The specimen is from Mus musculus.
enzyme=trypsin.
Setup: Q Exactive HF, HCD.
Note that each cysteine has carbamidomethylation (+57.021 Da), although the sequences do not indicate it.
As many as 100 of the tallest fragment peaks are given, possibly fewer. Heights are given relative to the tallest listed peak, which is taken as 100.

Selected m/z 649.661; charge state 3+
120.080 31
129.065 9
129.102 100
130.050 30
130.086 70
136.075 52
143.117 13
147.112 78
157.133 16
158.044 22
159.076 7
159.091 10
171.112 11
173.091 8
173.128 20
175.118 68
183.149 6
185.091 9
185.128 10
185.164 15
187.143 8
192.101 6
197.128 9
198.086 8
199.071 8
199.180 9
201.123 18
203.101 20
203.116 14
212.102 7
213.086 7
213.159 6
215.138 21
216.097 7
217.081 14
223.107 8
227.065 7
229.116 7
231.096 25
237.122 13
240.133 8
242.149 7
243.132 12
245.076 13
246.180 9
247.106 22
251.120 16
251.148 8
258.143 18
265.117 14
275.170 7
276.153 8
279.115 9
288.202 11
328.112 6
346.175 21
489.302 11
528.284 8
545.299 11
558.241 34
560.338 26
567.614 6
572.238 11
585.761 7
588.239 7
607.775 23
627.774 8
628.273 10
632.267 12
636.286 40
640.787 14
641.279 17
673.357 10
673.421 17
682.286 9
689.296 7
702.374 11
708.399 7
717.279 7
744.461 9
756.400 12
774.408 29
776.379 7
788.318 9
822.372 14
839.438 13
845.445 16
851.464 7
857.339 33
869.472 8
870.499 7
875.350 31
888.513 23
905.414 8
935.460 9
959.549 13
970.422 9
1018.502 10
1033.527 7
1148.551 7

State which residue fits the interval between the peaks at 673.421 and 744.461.
The gap comes to 71.040. The residue that fits is alanine (A), residue mass 71.037.

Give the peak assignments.
- 147.11: y1
- 275.17: y2
- 489.30: y4
- 560.34: y5
- 673.42: y6
- 744.46: y7
- 888.51: y9
- 959.55: y10
- 231.10: b2
- 588.24: b5
- 717.28: b6
- 788.32: b7
- 875.35: b8
- 129.10: y1-H2O
- 130.09: y1-NH3
- 258.14: y2-NH3
- 870.50: y9-H2O
- 213.09: b2-H2O
- 857.34: b8-H2O
- 970.42: b9-H2O
- 203.10: a2
- 198.09: int(AGS-H2O)
- 216.10: int(AGS)
- 242.15: int(IAG)
- 136.08: imm(Y)

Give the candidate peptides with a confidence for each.
TEHGYEASIAGSAIATLQK
Estimated probability: 99%
Other possibilities: none close

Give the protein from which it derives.
Titin (Ttn, A2ASS6), residues 827 to 845.